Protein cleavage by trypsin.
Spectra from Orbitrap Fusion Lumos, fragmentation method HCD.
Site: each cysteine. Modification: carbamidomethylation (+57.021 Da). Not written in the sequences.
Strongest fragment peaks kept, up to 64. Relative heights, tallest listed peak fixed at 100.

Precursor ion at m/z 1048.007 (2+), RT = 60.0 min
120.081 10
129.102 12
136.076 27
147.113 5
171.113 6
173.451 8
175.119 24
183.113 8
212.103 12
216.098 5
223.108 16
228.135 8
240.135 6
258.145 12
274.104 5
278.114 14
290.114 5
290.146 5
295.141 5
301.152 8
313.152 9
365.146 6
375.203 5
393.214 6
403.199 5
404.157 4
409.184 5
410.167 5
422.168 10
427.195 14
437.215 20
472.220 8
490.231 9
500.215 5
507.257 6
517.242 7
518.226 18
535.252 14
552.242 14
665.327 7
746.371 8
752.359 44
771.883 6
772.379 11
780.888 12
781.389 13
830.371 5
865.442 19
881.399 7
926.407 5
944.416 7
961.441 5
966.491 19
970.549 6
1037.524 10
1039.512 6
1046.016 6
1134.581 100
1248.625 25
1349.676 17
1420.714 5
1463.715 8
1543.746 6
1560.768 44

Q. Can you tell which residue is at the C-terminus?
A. R = arginine.

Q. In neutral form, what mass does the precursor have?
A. 2093.999 Da, i.e. (m/z − 1.00728) × 2.

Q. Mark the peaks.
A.
  175.119 y1
  290.146 y2
  437.215 y3
  552.242 y4
  665.327 y5
  752.359 y6
  865.442 y7
  966.491 y8
  1037.524 y9
  1134.581 y10
  1248.625 y11
  1349.676 y12
  1463.715 y13
  1560.768 y14
  780.888 y14++
  171.113 b2
  258.145 b3
  535.252 b5
  961.441 b9
  771.883 y14-H2O++
  772.379 y14-NH3++
  240.135 b3-H2O
  403.199 b4-H2O
  517.242 b5-H2O
  518.226 b5-NH3
  830.371 b8-NH3
  944.416 b9-NH3
  507.257 a5
  212.103 internal NP
  216.098 internal NT
  278.114 internal YN
  295.141 internal PNT-H2O
  313.152 internal PNT
  365.146 internal SYN
  422.168 internal GSYN
  427.195 internal NPNT
  120.081 imm. F
  136.076 imm. Y
  781.389 y14++ iso1

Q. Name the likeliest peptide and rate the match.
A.
- IGSYNPNTNPATISLDFDR: 99%

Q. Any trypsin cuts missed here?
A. Zero.